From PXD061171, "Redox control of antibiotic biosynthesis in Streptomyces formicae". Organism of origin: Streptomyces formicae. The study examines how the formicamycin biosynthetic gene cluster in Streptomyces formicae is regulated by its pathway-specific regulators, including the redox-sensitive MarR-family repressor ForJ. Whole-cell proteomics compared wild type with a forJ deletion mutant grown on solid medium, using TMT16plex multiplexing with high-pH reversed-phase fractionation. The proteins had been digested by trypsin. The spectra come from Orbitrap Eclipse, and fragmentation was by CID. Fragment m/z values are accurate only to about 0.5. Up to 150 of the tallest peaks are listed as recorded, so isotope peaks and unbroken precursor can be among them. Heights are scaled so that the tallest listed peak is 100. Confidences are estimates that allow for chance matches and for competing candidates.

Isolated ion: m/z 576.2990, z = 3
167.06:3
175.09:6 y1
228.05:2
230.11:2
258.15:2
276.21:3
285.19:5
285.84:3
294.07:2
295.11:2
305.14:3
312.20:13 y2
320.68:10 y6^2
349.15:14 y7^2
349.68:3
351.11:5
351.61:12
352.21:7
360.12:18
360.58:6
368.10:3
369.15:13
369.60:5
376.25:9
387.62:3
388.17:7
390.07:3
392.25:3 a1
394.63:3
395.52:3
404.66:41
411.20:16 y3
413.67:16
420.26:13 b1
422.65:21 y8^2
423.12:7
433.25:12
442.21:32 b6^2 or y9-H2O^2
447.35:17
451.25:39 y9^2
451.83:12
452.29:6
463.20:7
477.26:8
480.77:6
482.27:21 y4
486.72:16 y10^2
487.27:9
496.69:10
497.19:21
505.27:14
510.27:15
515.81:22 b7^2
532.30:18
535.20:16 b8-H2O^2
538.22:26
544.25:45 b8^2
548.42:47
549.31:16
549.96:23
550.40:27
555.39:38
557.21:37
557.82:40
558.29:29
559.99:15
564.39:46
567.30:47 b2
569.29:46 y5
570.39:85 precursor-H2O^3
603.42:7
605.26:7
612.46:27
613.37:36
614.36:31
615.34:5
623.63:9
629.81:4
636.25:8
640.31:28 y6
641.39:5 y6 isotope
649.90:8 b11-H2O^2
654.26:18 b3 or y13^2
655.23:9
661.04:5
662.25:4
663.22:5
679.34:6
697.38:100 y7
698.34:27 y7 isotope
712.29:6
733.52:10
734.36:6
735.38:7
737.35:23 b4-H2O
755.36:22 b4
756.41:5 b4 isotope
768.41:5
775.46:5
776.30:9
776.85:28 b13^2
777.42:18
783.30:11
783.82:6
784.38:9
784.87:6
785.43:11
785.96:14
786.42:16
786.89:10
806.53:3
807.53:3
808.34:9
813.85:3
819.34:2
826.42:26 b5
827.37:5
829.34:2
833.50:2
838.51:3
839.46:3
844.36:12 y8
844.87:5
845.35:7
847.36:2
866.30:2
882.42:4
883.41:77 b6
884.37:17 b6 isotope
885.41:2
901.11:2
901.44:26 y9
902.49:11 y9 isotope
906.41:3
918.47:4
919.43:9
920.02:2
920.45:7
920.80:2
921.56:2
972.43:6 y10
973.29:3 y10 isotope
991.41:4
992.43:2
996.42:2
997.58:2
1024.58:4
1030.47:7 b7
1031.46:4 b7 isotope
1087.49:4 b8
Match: [+304.2071]-DFSTAGFGASAVHR
Probability correct: 99%
Could also be: n/a
Calculated mass: 1725.8759 Da | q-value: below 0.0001 | Species: Streptomyces formicae | Observed mass: 1725.875 Da | Order not shown by the fragments: S3-T4